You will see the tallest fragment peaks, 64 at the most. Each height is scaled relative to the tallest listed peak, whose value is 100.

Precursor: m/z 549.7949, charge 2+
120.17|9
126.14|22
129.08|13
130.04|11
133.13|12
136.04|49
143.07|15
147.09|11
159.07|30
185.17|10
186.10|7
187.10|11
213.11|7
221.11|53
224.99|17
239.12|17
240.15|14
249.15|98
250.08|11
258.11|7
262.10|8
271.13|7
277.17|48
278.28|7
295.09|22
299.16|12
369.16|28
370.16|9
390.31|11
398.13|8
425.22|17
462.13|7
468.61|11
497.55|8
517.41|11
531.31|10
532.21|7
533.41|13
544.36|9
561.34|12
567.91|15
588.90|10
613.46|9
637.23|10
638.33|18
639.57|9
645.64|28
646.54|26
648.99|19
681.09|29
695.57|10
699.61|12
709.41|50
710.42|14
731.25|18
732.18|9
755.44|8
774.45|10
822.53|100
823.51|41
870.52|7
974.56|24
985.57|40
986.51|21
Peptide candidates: {"IYLANVYDK": "secure, 99%"}
Modifications: none | Formula: C52H79N11O15 | Species: Ruminiclostridium cellulolyticum | Order not fixed by the main ion series: N5-V6
Labelled peaks: y1 +K at 147.09, y2 +D at 262.10, y3 +Y at 425.22, y5 +NV at 638.33, y6 +A at 709.41, y7 +L at 822.53, y8 +Y at 985.57, b2 +IY at 277.17, b3 +L at 390.31, y1-H2O at 129.08, a2 at 249.15, imm Y at 136.04, y6 M+1 at 710.42, y7 M+1 at 823.51, y8 M+1 at 986.51

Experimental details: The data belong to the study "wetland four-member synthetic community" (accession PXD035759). Recorded for this sample: organism: Ruminiclostridium cellulolyticum + Desulfovibrio vulgaris + Methanospirillum hungatei + Methanosaeta concilii; strain: H10 + Hildenborough + JF-1 + GP6; material: cells (quad-culture cell pellet); medium: modified VM medium with 10 g/L cellulose. Enzyme used for proteolysis: trypsin. The mass spectrometer used was LTQ Orbitrap Elite, with HCD as the fragmentation method. Fragment m/z values are accurate only to about 0.5.